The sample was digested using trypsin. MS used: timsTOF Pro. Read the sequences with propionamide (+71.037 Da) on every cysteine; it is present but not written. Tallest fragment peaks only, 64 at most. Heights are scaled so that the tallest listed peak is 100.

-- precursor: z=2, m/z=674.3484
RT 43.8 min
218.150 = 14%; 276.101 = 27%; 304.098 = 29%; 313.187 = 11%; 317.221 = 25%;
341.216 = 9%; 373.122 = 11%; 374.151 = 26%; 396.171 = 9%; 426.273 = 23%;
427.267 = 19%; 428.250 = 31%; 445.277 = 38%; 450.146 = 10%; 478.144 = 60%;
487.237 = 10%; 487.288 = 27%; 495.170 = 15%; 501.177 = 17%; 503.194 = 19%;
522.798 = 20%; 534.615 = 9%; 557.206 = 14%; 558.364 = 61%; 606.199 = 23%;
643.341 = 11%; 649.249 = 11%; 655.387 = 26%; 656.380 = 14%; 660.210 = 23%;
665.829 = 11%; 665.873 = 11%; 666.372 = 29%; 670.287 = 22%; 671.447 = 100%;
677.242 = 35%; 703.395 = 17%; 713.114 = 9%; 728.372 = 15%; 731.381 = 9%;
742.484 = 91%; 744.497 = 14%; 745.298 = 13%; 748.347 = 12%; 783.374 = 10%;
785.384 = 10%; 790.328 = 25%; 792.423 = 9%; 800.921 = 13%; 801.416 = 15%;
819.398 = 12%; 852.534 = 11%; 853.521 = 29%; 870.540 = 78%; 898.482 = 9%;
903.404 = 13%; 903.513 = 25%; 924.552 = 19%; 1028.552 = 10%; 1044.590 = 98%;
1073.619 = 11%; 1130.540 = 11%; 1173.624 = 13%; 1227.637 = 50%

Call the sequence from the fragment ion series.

The precursor ion (m/z 674.3484, charge 2+) has a neutral mass of 1346.682 Da.

y ions in order from the C-terminus, measured from water plus a proton (19.018):
y2 218.150: +199.132 = perhaps A + K (order unknown)
y3 317.221: +99.071 = V
y4 445.277: +128.056 = Q
y5 558.364: +113.087 = L/I
y6 671.447: +113.083 = L/I
y7 742.484: +71.037 = A
y8 870.540: +128.056 = Q
y9 1044.590: +174.050 = C(+71.04)
y10 1173.624: +129.034 = E
Interval from the last y ion to the full peptide (MH+): 174.07 = C(+71.04)

b series, N-terminal end first, starting from the mass of a proton (1.007):
b2 304.098: +303.091 = perhaps C(+71.04) + E (order unknown)
b3 478.144: +174.046 = C(+71.04)
b4 606.199: +128.055 = Q
b5 677.242: +71.043 = A
b6 790.328: +113.086 = L/I
b7 903.404: +113.076 = L/I
b9 1130.540: +227.136 = perhaps A + R, or L/I + N, or Q + V (order unknown)
MH+ minus water minus the last b ion: 199.14 = perhaps A + K (order unknown)

So far the sequence reads CECQALLQV(199.132 Da), with masses in place of the unread parts. I and L are not distinguished.

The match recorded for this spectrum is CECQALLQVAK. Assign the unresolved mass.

199.132: AK, 199.132 by calculation
Peptide mass: 1346.669 Da (calculated).

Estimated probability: 99%
Fragment assignments:
218.150	y2
276.101	a2
304.098	b2
313.187	QAL internal
317.221	y3
341.216	LQV internal
374.151	CQA internal
426.273	QALL internal
427.267	y8-NH3++
428.250	y4-NH3
445.277	y4
450.146	a3
478.144	b3
487.237	CQAL internal
503.194	ECQA internal
522.798	y9++
558.364	y5
606.199	b4
649.249	a5
660.210	b5-NH3
665.829	precursor-NH3++
671.447	y6
677.242	b5
742.484	y7
790.328	b6
853.521	y8-NH3
870.540	y8
903.404	b7
1044.590	y9
1130.540	b9
1173.624	y10